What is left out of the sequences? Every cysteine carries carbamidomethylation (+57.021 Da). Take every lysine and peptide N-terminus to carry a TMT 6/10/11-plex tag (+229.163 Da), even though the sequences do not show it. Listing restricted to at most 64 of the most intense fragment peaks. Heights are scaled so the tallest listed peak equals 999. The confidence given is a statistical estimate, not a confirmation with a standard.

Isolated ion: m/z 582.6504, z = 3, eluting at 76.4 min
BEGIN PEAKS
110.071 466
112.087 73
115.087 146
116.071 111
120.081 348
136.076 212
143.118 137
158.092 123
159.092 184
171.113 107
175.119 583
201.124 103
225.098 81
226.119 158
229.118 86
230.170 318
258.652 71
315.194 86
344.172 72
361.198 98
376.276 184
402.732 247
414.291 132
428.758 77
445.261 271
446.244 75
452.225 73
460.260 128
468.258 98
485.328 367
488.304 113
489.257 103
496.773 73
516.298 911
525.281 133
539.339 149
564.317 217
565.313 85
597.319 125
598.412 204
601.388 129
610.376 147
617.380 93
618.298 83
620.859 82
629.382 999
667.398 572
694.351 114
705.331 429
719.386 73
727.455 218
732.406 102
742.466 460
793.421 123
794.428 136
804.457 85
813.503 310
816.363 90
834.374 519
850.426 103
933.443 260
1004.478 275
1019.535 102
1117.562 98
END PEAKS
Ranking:
- SQALLAVESEQWR (0.99)
Calculated monoisotopic mass: 1744.9311 Da
Explained intensity: 54%
Cleavages seen: 11 of 12
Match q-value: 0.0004
Observed mass: 1744.929 Da
Residues whose order the peaks leave open: S1-Q2
Peak labels:
y1 +R: 175.119
y2 +W: 361.198
y3 +Q: 489.257
y4 +E: 618.298
y5 +S: 705.331
y6 +E: 834.374
y7 +V: 933.443
y8 +A: 1004.478
y9 +L: 1117.562
b2 +SQ: 445.261
b3 +A: 516.298
b4 +L: 629.382
b5 +L: 742.466
b6 +A: 813.503
y1-NH3: 158.092
y2-NH3: 344.172
y6-H2O: 816.363
a3: 488.304
a4: 601.388
int. AV-CO: 143.118
int. AV: 171.113
int. VE-CO: 201.124
int. VE: 229.118
imm. R-NH3: 112.087
imm. W: 159.092
cleaved tag: 230.170

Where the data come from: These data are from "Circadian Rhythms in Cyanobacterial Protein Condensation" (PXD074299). In terms of species, the sample is from Synechococcus elongatus PCC 7942 = FACHB-805. The sample: strain: PCC 7942; time: dawn; extract: soluble supernatant fraction. The protease used was trypsin. Precursors were fragmented using HCD; instrument: Orbitrap Fusion Lumos.